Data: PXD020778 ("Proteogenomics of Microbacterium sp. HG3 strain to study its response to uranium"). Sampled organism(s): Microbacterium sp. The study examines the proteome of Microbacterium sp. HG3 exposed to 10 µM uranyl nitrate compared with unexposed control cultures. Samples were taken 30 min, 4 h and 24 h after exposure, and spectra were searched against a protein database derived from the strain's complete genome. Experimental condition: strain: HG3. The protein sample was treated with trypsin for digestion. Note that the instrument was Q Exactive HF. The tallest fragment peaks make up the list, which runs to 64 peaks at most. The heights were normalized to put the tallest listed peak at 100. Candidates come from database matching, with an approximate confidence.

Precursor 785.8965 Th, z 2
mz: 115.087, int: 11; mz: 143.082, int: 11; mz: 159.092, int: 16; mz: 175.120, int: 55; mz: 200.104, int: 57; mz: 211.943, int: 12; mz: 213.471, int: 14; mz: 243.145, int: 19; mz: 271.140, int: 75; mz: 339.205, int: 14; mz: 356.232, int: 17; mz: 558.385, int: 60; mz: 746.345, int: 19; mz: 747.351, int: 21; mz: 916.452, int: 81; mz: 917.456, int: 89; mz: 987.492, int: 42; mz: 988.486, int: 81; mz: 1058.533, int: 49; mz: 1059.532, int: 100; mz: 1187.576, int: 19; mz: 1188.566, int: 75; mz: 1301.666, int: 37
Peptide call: AAGALEAAGLEEQNAR (prob. 99%)
Mods: none
Elemental formula: C64H107N21O25
Calculated mass: 1569.7747 Da
Explained intensity: 54%
Bond coverage: 9 of 15
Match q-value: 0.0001
Precursor neutral mass: 1569.778 Da
Residues whose order the peaks leave open: G9-L10, E11-A15
Fragment annotation: 115.087 [a(2)] | 143.082 [b(2)] | 175.120 [y(1)] | 200.104 [b(3)] | 243.145 [a(4)] | 271.140 [b(4)] | 746.345 [y(6)] | 916.452 [y(8)] | 917.456 [y(8) isotope] | 987.492 [y(9)] | 1058.533 [y(10)] | 1187.576 [y(11)]